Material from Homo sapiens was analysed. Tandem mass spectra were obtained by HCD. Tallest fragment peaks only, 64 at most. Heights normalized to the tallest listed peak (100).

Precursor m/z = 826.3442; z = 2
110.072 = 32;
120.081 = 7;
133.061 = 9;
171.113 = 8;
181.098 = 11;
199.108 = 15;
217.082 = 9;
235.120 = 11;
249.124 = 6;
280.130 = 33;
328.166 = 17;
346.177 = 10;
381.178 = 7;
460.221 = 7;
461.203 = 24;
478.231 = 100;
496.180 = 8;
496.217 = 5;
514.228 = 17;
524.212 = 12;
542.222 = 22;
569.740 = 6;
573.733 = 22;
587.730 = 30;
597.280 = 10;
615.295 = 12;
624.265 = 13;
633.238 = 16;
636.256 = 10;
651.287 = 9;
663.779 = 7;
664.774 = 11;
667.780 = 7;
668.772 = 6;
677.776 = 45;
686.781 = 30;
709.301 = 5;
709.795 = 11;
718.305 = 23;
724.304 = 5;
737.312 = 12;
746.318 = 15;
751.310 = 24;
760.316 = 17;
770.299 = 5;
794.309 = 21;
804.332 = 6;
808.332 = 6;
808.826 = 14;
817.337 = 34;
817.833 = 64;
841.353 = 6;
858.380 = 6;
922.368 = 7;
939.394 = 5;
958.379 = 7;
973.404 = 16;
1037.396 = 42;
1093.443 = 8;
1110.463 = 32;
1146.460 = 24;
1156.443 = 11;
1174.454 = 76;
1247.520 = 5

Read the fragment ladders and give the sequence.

With a charge of 2+, the precursor at m/z 826.3442 amounts to 1650.674 Da as a neutral molecule.

Starting from water plus a proton (19.018), the y series reads from the C-terminus:
y1 133.061: +114.043 = N
y2 280.130: +147.069 = F
y3 381.178: +101.048 = T
y4 478.231: +97.053 = P
y5 615.295: +137.064 = H
y7 858.380: +243.085 = possibly D + Q, or E + N, or G + W
y8 973.404: +115.024 = D
y9 1110.463: +137.059 = H
y10 1247.520: +137.057 = H
Difference between MH+ and the last y ion: 404.16 = residues left unassigned

The b series goes from the N-terminus, and its starting value is a proton (1.007):
b2 217.082: +216.075 = possibly D + T, or E + S
b? 542.222: +325.140 = residues left unassigned
b? 794.309: +252.087 = possibly D + H
b? 922.368: +128.059 = Q
b? 1037.396: +115.028 = D
b? 1174.454: +137.058 = H

b 217.082 plus y 1247.520 differs from the neutral mass plus two protons by 188.09 = possibly S + T

These singly charged ions give only part of the sequence: <216.075><188.09>HHDQDHPTFN.

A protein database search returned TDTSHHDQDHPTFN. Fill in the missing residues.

216.075 = TD (calculated 216.075)
188.09 = TS (calculated 188.080)
Total: 1650.666 Da calculated, 1650.674 Da from the precursor.

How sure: confident, 99%
Labelled peaks: y1 +N = 133.06, y2 +F = 280.13, y3 +T = 381.18, y4 +P = 478.23, y5 +H = 615.30, y7 +QD = 858.38, y8 +D = 973.40, y9 +H = 1110.46, y10 +H = 1247.52, y10^2 = 624.27, y11^2 +S = 667.78, y12^2 +T = 718.31, b2 +TD = 217.08, b5 +TSH = 542.22, b7 +HD = 794.31, b8 +Q = 922.37, b9 +D = 1037.40, b10 +H = 1174.45, b10^2 = 587.73, b11^2 +P = 636.26, b12^2 +T = 686.78, b13^2 +F = 760.32, y4-H2O = 460.22, y4-NH3 = 461.20, y5-H2O = 597.28, y7-NH3 = 841.35, y9-NH3 = 1093.44, y12-H2O^2 = 709.30, y12-NH3^2 = 709.80, b5-H2O = 524.21, b10-H2O = 1156.44, b12-H2O^2 = 677.78, b13-H2O^2 = 751.31, a5 = 514.23, a10 = 1146.46, prec-H2O^2 = 817.34, prec-NH3^2 = 817.83, int. PT-CO = 171.11, int. PT-H2O = 181.10, int. PT = 199.11, int. HP = 235.12, int. TF = 249.12, int. PTF-H2O = 328.17, int. PTF = 346.18, int. HDQD = 496.18, imm. H = 110.07, imm. F = 120.08